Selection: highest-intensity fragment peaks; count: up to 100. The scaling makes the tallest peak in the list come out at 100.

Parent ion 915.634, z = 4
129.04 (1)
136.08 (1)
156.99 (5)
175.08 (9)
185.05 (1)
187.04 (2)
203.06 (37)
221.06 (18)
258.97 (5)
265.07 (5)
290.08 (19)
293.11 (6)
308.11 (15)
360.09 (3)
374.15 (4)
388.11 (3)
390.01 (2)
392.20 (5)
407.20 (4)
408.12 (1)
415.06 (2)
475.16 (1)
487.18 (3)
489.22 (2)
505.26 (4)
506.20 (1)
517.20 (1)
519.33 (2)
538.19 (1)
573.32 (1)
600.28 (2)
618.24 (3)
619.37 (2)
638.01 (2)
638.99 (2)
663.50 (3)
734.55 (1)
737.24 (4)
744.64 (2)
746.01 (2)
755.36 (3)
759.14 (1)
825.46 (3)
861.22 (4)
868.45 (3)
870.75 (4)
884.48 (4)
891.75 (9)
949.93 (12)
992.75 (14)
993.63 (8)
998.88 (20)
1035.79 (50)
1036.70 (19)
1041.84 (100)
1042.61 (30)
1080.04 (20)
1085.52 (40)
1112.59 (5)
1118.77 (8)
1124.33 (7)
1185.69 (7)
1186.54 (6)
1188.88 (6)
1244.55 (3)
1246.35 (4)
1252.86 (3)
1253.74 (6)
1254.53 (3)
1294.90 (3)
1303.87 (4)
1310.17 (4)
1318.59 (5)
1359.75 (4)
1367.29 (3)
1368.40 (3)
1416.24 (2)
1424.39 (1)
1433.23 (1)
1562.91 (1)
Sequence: EYVLLHESSDTSELDRKEDEDDEEEEMVSDS (99%)
PTMs: none | Chemical formula: C148H227N37O69S | Calculated monoisotopic mass: 3658.5112 Da | Bonds covered: 16 of 30 | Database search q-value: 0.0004 | Protein's organism: Mus musculus | Neutral mass: 3658.507 Da | Order taken from the database: E1-Y2, S8-E13, L14-D19, D30-S31
Explained peaks: 221.06: y2, 308.11: y3, 407.20: y4, 1085.52: y18^2, 293.11: b2, 392.20: b3, 505.26: b4, 618.24: b5, 755.36: b6, 884.48: b7, 1124.33: b19^2, 1188.88: b20^2, 1246.35: b21^2, 1303.87: b22^2, 998.88: b25^3, 1041.84: b26^3, 203.06: y2-H2O, 290.08: y3-H2O, 374.15: b3-H2O, 487.18: b4-H2O, 265.07: a2, 1035.79: b26-H2O^3 or b26-NH3^3, 408.12: y4 isotope, 506.20: b4 isotope

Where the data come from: Source species: Mus musculus. Protein cleavage by trypsin. Acquired on Orbitrap Fusion with HCD. Fragment masses are of low resolution, good to about 0.5 m/z.